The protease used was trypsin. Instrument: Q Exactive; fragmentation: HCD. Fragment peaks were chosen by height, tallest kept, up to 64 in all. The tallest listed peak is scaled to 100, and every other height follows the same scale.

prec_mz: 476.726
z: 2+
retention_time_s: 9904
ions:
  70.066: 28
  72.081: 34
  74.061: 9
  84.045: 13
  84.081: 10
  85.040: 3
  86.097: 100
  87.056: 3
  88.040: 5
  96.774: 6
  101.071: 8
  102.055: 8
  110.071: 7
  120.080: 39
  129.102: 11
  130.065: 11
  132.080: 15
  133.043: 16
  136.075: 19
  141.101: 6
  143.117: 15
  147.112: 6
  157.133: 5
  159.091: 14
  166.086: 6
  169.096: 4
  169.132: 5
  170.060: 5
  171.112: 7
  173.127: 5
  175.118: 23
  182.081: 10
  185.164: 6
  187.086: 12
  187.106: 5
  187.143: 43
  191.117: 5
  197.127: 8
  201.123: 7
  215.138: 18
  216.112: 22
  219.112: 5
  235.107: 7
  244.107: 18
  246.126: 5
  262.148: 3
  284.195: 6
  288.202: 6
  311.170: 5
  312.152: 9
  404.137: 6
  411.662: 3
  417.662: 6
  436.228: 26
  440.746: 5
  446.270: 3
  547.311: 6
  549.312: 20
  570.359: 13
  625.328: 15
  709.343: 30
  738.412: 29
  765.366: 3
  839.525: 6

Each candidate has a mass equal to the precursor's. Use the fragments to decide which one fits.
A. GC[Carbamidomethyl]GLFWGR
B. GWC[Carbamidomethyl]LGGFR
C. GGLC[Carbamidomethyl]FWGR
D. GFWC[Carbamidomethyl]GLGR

B. The b and y ion matches total 1 for A, 6 for B, 1 for C and 1 for D.

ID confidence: probable
Peak assignments: {"y1": 175.118, "y4": 436.228, "y5": 549.312, "y6": 709.343, "b2": 244.107, "b3": 404.137, "a2": 216.112, "immonium L/I": 86.097, "immonium F": 120.080, "immonium C(cam)": 133.043, "immonium W": 159.091}